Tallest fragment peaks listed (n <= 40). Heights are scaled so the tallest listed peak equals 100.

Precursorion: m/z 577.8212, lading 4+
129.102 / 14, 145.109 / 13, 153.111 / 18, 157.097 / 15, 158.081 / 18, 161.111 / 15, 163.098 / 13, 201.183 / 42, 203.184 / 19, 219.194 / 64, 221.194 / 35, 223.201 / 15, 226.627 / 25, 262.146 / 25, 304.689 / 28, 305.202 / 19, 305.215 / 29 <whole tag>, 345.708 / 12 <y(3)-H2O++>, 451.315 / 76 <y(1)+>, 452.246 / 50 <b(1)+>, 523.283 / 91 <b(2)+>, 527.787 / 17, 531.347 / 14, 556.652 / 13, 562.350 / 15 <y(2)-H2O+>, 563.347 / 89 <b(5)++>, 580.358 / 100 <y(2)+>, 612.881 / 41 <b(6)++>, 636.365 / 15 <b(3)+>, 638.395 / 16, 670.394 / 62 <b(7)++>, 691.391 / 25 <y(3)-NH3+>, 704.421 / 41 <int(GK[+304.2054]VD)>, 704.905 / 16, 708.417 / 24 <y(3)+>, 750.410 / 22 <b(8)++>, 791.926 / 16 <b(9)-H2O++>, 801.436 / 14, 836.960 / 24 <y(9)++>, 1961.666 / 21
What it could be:
1. [+304.2054]-M[+15.9949]AIGK[+304.2054]VDC[+57.0215]TQEK[+304.2054]	almost certain
Mods: an iTRAQ 8-plex tag on the N-terminus, oxidation on M1, an iTRAQ 8-plex tag on K5, carbamidomethylation on C8 and an iTRAQ 8-plex tag on K12
Mass error: -6.0 ppm

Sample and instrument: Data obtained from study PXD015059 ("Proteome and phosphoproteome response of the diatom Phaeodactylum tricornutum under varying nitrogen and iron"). The analysed material came from Phaeodactylum tricornutum. The sample: material: cells; fraction: fraction 2. The instrument in this experiment was LTQ Orbitrap Velos.